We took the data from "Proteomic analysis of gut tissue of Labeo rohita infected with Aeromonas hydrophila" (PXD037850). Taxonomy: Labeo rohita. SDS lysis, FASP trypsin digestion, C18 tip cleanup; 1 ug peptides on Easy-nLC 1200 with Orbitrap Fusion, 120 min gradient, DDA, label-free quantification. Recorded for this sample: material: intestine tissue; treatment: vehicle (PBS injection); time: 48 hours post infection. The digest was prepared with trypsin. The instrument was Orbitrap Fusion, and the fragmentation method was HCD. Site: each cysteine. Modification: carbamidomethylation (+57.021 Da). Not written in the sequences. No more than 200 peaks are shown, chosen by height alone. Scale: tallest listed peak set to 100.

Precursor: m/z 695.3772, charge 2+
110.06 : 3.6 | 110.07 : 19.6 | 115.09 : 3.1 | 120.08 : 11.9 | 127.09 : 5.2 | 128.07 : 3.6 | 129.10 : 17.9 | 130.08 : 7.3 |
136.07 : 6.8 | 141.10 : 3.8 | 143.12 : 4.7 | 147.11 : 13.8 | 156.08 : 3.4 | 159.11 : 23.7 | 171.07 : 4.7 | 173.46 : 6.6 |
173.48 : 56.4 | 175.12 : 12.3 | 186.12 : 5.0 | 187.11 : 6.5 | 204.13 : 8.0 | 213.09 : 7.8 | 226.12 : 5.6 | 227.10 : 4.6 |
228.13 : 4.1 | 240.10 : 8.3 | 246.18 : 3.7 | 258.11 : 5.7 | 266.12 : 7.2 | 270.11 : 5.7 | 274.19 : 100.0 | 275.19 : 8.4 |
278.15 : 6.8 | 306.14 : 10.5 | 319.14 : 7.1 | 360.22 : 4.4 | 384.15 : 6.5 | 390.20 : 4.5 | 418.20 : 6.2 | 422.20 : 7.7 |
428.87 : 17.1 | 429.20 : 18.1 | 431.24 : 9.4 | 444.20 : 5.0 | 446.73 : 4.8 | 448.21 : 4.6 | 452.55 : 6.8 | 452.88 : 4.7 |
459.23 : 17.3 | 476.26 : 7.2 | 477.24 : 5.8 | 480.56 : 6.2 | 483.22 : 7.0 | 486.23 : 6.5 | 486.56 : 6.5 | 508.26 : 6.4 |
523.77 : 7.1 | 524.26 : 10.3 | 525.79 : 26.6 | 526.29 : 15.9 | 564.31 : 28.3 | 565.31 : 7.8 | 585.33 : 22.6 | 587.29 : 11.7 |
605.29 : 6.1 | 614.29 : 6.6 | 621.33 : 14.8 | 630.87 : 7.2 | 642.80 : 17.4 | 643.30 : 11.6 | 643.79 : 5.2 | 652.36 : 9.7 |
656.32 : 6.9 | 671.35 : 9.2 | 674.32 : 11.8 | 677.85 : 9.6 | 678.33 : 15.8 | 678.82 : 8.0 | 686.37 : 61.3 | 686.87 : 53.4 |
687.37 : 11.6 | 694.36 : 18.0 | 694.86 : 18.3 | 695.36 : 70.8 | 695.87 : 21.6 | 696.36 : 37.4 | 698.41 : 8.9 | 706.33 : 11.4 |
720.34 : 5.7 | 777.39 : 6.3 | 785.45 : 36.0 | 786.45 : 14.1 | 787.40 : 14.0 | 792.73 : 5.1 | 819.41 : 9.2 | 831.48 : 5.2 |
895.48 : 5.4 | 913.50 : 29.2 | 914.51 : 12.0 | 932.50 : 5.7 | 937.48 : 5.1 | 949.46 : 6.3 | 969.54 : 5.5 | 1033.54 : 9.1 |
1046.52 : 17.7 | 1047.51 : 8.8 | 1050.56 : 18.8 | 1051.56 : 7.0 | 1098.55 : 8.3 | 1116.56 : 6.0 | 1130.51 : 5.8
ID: EPIHQSLPVDVR - 99%
Mods: none
Calculated monoisotopic mass: 1388.7412 Da
Backbone bonds with an ion: 8 of 11
Source protein: Carboxypeptidase A1 (ROHU_007429, A0A498NX28)
Location: 55-66
Organism: Labeo rohita
Order taken from the database: E1-P2, P8-D10
Annotated peaks:
274.19  y2
686.37  p-H2O²⁺
686.87  p-H2O²⁺+i
785.45  y7
913.50  y8
525.79  y9²⁺
585.33  y5
110.07  imm(H)
1050.56  y9
459.23  b4-H2O
526.29  y9²⁺+i
786.45  y7+i
787.40  b7-H2O
175.12  y1
914.51  y8+i
674.32  b6-H2O
587.29  b5-H2O
687.37  p-H2O²⁺+2i
1033.54  y9-NH3
698.41  y6
275.19  y2+i
1098.55  b10-H2O
1051.56  y9+i
1116.56  b10
477.24  b4
227.10  b2